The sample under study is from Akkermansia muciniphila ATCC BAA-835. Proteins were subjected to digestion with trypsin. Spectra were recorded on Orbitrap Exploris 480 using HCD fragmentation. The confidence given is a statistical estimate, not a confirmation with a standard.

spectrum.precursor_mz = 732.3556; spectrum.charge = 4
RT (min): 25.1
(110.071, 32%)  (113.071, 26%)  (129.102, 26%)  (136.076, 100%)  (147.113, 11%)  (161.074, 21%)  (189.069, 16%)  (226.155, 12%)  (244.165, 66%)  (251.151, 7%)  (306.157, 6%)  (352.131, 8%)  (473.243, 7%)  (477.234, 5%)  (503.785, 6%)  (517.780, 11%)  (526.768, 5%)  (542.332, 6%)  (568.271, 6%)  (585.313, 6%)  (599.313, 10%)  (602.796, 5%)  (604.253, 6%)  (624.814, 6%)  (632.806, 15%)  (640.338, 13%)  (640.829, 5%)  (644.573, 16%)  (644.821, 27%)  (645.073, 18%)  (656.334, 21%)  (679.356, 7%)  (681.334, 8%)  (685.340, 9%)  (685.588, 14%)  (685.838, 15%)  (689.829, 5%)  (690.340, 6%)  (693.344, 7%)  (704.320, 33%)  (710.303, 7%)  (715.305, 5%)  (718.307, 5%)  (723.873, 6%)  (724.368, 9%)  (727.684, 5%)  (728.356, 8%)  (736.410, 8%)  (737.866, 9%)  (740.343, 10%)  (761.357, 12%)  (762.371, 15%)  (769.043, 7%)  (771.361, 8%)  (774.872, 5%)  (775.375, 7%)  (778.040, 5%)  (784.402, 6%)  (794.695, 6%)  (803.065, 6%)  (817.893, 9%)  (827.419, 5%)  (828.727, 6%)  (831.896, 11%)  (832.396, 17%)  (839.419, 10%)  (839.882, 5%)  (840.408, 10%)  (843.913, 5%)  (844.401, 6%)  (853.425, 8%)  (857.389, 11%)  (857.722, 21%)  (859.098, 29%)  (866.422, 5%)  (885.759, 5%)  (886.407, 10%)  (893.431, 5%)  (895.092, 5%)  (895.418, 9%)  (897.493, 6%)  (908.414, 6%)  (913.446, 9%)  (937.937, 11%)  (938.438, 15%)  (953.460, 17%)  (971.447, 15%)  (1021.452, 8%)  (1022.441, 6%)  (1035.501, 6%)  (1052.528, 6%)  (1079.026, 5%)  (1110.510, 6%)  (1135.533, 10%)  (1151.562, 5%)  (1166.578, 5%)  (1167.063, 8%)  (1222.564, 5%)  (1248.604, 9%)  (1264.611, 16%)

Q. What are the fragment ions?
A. 110.071 = immonium H, 129.102 = y1-H2O, 136.076 = immonium Y, 147.113 = y1, 161.074 = a2, 189.069 = b2, 226.155 = y2-H2O, 244.165 = y2, 251.151 = HL internal, 306.157 = PAH internal, 352.131 = b3, 477.234 = y9++, 526.768 = y10++, 542.332 = y5, 568.271 = b10++, 624.814 = b11++, 632.806 = y12++, 644.573 = y23++++, 644.821 = y23++++ isotope, 645.073 = y23++++ 2nd isotope, 685.340 = y24++++, 685.588 = y24++++ isotope, 685.838 = y24++++ 2nd isotope, 689.829 = y13++, 693.344 = b12++, 736.410 = y7, 771.361 = y14++, 774.872 = b13++, 775.375 = b13++ isotope, 803.065 = y21+++, 831.896 = b14++, 832.396 = b14++ isotope, 839.419 = y8, 839.882 = y15++, 857.389 = b23+++, 857.722 = b23+++ isotope, 859.098 = y23+++, 913.446 = y24+++, 937.937 = b16++, 938.438 = b16++ isotope, 953.460 = y9, 1035.501 = y10-NH3, 1052.528 = y10, 1079.026 = y19++, 1135.533 = b10, 1264.611 = y12

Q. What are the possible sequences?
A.
1) GMYPAHLHVELHYNPDVNCGHQGIPK | very high, 99%